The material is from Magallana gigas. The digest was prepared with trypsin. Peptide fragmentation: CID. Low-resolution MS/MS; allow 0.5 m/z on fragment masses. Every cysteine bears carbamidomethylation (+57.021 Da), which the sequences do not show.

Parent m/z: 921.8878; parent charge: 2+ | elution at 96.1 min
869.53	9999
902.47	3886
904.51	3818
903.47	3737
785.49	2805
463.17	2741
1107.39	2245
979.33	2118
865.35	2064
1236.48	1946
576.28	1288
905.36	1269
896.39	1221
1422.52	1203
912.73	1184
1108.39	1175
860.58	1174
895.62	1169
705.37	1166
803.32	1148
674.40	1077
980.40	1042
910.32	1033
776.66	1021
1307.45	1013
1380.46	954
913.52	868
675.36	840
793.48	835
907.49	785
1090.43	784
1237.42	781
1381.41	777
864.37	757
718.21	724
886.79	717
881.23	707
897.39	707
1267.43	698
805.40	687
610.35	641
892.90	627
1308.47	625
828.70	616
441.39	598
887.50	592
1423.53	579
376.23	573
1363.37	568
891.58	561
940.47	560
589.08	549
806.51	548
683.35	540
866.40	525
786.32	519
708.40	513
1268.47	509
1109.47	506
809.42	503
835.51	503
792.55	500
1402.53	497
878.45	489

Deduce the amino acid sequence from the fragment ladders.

The precursor, m/z 921.8878 with charge state 2+, has neutral mass 1841.761 Da.

y ladder, read from the C-terminal end, beginning with water plus a proton (19.018):
y 376.23: +357.21 = an unresolved gap
y 463.17: +86.94 = S
y 576.28: +113.11 = L/I
y 705.37: +129.09 = E
y 865.35: +159.98 = C(+57.02)
y 979.33: +113.98 = N
y 1107.39: +128.06 = K/Q
y 1236.48: +129.09 = E
y 1307.45: +70.97 = A
y 1422.52: +115.07 = D
Last y -> MH+ (whole peptide): 420.25 = an unresolved gap

The b-ion series, read from the N-terminus, with a start of 1.007 (one proton):
b 864.37: +863.36 = an unresolved gap
b 1267.43: +403.06 = an unresolved gap
b 1380.46: +113.03 = L/I

Result: <gap 420.25>DAE(K/Q)NCELS<gap 357.21>, incomplete where a mass is shown. Mass does not tell L from I, so L stands for either.

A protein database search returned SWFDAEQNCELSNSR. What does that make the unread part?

SWF accounts for the 420.25 gap (calc. 420.180).
NSR accounts for the 357.21 gap (calc. 357.176).
Whole peptide: calculated 1841.764 Da, measured 1841.761.

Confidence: very high, 99%
Annotated peaks:
* 869.53 = y14-H2O 2+
* 785.49 = y13 2+
* 463.17 = y4
* 1107.39 = y9
* 979.33 = y8
* 865.35 = y7
* 1236.48 = y10
* 576.28 = y5
* 1422.52 = y12
* 912.73 = p-H2O 2+
* 1108.39 = y9 isotope
* 705.37 = y6
* 980.40 = y8 isotope
* 1307.45 = y11
* 1380.46 = b11
* 1090.43 = y9-NH3
* 1237.42 = y10 isotope
* 1381.41 = b11 isotope
* 864.37 = b7
* 718.21 = b6-H2O
* 1267.43 = b10
* 1308.47 = y11 isotope
* 1423.53 = y12 isotope
* 376.23 = y3
* 866.40 = y7 isotope
* 1268.47 = b10 isotope
* 878.45 = y14 2+